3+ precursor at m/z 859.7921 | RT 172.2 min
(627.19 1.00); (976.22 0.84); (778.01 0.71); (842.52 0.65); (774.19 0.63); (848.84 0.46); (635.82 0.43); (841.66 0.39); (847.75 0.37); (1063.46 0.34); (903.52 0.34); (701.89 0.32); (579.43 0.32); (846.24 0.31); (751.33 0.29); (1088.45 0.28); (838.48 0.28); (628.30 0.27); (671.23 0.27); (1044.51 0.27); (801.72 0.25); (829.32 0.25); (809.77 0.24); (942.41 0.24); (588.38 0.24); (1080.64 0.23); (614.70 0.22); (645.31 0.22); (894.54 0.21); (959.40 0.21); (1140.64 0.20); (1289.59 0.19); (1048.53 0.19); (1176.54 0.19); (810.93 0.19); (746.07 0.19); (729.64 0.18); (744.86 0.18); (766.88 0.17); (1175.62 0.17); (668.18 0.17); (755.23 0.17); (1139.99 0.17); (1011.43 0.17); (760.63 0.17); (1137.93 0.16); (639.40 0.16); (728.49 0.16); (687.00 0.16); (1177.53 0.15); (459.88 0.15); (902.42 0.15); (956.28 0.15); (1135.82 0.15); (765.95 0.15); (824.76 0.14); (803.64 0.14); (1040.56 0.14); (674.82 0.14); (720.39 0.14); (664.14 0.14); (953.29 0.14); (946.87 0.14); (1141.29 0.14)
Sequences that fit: {"[TMT6plex]-STGAALSTAVSILEC[Carbamidomethyl]LM[Oxidation]PNLGAR": 0.90}
Error: +1.5 ppm | Bond coverage: 10 of 22 | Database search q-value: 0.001 | Residues the ladder does not order: S1-T2, G3-V10, P18-L20, G21-R23
Marked peaks: 627.19 = y(6); 976.22 = b(17)++; 774.19 = y(7); 635.82 = b(12)-H2O++; 701.89 = y(12)++; 579.43 = b(11)-H2O++; 846.24 = b(15)++; 1088.45 = b(10); 628.30 = y(6) M+1; 588.38 = b(11)++; 1080.64 = y(21)++; 645.31 = y(11)++ or b(12)++; 1289.59 = y(11); 1176.54 = y(10); 1175.62 = b(11); 1137.93 = b(20)++; 1177.53 = y(10) M+1; 902.42 = b(16)++; 765.95 = b(14)++

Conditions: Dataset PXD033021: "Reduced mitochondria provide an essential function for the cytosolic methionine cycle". This one is from Paratrimastix pyriformis. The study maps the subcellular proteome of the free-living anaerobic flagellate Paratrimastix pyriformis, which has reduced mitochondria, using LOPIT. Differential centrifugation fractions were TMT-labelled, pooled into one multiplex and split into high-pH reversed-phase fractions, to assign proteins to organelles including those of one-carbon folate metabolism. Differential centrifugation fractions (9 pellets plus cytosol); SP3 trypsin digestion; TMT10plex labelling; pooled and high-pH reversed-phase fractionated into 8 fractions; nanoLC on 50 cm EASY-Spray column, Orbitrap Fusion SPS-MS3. Recorded for this sample: material: cells; tmt channels: differential centrifugation subcellular fractions (LOPIT). The enzyme used for digestion was trypsin. Note that the data were acquired on Orbitrap Fusion with CID fragmentation. Fragment masses are of low resolution, good to about 0.5 m/z.